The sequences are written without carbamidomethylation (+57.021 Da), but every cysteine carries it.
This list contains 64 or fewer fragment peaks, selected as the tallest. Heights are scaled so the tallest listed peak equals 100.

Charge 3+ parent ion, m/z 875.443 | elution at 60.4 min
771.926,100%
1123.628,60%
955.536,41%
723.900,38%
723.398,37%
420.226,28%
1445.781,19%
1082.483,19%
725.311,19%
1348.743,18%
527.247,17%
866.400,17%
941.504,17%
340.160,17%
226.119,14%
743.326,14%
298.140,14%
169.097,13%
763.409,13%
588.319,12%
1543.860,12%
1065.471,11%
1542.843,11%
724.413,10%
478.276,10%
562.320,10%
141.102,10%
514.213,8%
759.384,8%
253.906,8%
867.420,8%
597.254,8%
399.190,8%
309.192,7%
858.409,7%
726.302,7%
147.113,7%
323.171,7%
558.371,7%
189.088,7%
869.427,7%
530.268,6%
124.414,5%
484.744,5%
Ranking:
- DTPAETQPQNPPPQPAPNAWQVIK - fairly confident
PTMs: none; Chemical formula: C117H178N32O37; Explained intensity: 84%; Bond coverage: 8 of 23; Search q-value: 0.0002; Neutral mass: 2623.307 Da
Peaks accounted for: 141.102: int. PA-CO, 147.113: y1, 169.097: int. PA, 189.088: a2, 226.119: int. QP, 298.140: int. PAE, 323.171: int. PPQ, 340.160: int. PQN, 399.190: int. TPAE, 420.226: int. PPPQ, 478.276: y8²⁺, 514.213: b5, 527.247: int. PAETQ, 562.320: y10²⁺, 588.319: int. PPPQPA, 597.254: b6-H2O, 723.398: y13²⁺, 723.900: y13²⁺ M+1, 725.311: b7-H2O, 726.302: b7-NH3, 743.326: b7, 763.409: y14-NH3²⁺, 771.926: y14²⁺, 869.427: prec-H2O³⁺, 941.504: y17²⁺, 955.536: y8, 1082.483: b10, 1123.628: y10, 1348.743: y12, 1445.781: y13, 1542.843: y14

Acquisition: Taxon: Mus musculus. Sample details: material: primary myoblasts; genotype: floxed control (Tnf flox); time: 2 days differentiation; extract: cytoplasmic protein fraction. Proteolysis: trypsin. Data were collected with HCD fragmentation on Orbitrap Exploris 480.